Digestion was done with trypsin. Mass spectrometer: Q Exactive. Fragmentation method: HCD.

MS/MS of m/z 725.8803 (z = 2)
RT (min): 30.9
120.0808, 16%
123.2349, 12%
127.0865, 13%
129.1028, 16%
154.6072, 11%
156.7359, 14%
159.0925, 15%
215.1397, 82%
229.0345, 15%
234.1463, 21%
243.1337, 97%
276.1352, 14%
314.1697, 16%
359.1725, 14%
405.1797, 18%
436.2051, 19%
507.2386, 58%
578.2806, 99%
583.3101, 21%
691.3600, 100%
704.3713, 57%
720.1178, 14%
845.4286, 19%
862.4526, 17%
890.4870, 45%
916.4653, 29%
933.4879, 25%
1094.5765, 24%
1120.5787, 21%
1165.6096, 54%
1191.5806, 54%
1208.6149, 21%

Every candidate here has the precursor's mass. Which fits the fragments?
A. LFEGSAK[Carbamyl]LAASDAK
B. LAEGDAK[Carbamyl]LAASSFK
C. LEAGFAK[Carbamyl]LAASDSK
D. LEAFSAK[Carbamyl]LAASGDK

Answer: C

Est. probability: 0.90
Peaks accounted for: 120.0808 = imm F, 129.1028 = y1-H2O, 215.1397 = a2, 234.1463 = y2, 243.1337 = b2, 276.1352 = AGF internal, 314.1697 = b3, 436.2051 = y4, 507.2386 = y5, 578.2806 = y6, 691.3600 = y7, 845.4286 = y8-NH3, 862.4526 = y8, 916.4653 = y9-NH3, 933.4879 = y9, 1120.5787 = y11-NH3, 1191.5806 = y12-NH3, 1208.6149 = y12